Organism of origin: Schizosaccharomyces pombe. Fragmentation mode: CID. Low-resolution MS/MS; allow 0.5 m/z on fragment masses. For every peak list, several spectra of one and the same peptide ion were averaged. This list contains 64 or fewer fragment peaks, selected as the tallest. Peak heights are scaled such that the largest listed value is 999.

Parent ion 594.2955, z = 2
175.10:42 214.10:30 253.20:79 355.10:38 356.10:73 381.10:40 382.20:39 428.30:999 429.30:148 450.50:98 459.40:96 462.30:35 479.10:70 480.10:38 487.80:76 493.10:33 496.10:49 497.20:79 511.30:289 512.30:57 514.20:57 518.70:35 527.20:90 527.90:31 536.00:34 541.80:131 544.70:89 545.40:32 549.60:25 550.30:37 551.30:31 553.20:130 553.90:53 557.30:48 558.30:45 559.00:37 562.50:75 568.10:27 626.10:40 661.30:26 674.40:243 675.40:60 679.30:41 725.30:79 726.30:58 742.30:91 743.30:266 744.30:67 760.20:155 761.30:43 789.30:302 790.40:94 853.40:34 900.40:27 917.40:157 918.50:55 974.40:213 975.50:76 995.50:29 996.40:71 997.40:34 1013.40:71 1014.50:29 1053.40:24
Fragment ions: y1 = 175.10 | y4 = 428.30 | y6 = 674.40 | y7 = 789.30 | y8 = 917.40 | y8 2+ = 459.40 | y9 = 974.40 | y10 2+ = 544.70 | b2 = 214.10 | b5 = 514.20 | b7 = 760.20 | b10 = 1013.40 | y8-NH3 = 900.40 | b3-H2O = 253.20 | b4-H2O = 381.10 | b5-H2O = 496.10 | b5-NH3 = 497.20 | b7-H2O = 742.30 | b7-NH3 = 743.30 | b10-H2O = 995.50 | b10-NH3 = 996.40 | y4 isotope = 429.30 | y6 isotope = 675.40 | b7-NH3 isotope = 744.30 | b7 isotope = 761.30 | y7 isotope = 790.40 | y8 isotope = 918.50 | y9 isotope = 975.50 | b10-NH3 isotope = 997.40 | b10 isotope = 1014.50
Candidate peptides:
* VNGQDVM[+15.9949]PGVR (secure)
Molecular formula: C48H82N16O17S | Theoretical neutral mass: 1186.5765 Da | Backbone bonds with an ion: 7 of 10 | Taxon: Schizosaccharomyces pombe | Stretches of unproven order: V6-M7, P8-V10